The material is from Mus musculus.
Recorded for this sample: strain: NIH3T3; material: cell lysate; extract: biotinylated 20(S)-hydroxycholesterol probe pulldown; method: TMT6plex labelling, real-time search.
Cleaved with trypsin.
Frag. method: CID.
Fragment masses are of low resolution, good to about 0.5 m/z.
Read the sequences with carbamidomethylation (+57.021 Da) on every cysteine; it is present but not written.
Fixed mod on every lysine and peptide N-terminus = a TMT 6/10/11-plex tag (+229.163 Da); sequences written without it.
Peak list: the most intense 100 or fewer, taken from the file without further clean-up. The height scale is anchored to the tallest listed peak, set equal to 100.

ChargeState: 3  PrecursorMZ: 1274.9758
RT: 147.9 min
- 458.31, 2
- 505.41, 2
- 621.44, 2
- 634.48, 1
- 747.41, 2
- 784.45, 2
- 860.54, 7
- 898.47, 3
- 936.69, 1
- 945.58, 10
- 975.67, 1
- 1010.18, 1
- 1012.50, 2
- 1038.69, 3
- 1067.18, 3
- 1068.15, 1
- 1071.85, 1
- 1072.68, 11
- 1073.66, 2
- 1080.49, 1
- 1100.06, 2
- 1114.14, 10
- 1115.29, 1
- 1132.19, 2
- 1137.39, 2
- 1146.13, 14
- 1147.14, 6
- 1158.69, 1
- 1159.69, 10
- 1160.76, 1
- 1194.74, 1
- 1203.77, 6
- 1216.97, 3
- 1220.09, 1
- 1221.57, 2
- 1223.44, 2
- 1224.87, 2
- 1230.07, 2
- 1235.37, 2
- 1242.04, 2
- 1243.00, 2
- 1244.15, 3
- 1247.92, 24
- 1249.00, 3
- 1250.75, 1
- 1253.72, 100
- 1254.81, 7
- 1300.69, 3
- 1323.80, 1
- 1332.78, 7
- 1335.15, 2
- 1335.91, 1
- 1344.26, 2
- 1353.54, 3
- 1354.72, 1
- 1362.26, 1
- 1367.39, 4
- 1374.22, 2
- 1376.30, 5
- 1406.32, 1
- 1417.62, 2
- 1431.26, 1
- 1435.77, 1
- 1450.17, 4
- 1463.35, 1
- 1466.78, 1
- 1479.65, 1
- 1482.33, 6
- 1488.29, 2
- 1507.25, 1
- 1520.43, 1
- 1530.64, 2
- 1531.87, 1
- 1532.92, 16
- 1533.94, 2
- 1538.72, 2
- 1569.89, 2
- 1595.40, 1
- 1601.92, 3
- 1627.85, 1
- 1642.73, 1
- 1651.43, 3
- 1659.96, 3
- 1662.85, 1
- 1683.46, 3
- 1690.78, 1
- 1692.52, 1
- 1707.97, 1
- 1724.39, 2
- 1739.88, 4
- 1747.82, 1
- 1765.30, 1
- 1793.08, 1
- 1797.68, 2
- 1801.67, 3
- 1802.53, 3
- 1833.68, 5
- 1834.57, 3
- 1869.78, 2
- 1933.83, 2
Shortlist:
1) DIYYNNM(+15.99)EEICGGEKPYLSPDILEEK (prob. 99%)
Calculated mass: 3821.8988 Da | Precursor error: +1.8 ppm | Bond coverage: 15 of 25 | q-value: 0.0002 | Protein's organism: Mus musculus | Order not fixed by the main ion series: Y4-N5, N6-E9, I10-C11, G13-E14, P16-L18, P20-D21, L23-E24
Peaks accounted for: 621.44: b3, 747.41: y4, 860.54: y5, 898.47: b5, 945.58: y12^2, 1038.69: y14^2, 1067.18: y15^2, 1072.68: y7, 1073.66: y7 M+1, 1146.13: b15^2, 1159.69: y8, 1160.76: y8 M+1, 1203.77: y17^2, 1367.39: b19-18^2, 1376.30: b19^2, 1417.62: b9, 1482.33: b21^2, 1532.92: y11, 1533.94: y11 M+1, 1538.72: b22^2, 1601.92: y23^2, 1659.96: b24^2, 1683.46: y24^2, 1724.39: b25^2, 1739.88: y25^2, 1933.83: b14